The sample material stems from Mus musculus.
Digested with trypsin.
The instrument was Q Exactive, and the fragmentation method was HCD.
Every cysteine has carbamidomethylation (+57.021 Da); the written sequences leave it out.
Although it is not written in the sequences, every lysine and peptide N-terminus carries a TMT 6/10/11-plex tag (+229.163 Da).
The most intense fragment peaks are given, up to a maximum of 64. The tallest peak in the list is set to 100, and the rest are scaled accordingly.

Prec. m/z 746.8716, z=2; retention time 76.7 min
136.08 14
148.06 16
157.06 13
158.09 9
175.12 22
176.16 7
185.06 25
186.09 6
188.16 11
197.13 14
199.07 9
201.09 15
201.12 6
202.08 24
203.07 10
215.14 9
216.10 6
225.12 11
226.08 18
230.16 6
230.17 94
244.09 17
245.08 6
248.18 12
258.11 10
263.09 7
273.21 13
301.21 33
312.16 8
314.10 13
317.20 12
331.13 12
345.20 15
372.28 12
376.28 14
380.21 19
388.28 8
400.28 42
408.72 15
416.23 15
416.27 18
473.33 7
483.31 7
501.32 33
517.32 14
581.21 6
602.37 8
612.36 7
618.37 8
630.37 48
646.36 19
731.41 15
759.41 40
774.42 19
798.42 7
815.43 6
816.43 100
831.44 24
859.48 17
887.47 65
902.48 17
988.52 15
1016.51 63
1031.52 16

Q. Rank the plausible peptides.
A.
1. SVTEQGAELSNE: 0.99

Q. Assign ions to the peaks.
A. 148.06 [y1]; 230.17 [cleaved tag]; 244.09 [y2-H2O]; 245.08 [y2-NH3]; 317.20 [b1]; 331.13 [y3-H2O]; 388.28 [a2]; 416.27 [b2]; 517.32 [b3]; 618.37 [a4]; 646.36 [b4]; 774.42 [b5]; 831.44 [b6]; 902.48 [b7]; 1031.52 [b8]

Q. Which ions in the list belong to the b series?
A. b1, b2, b3, b4, b5, b6, b7 and b8.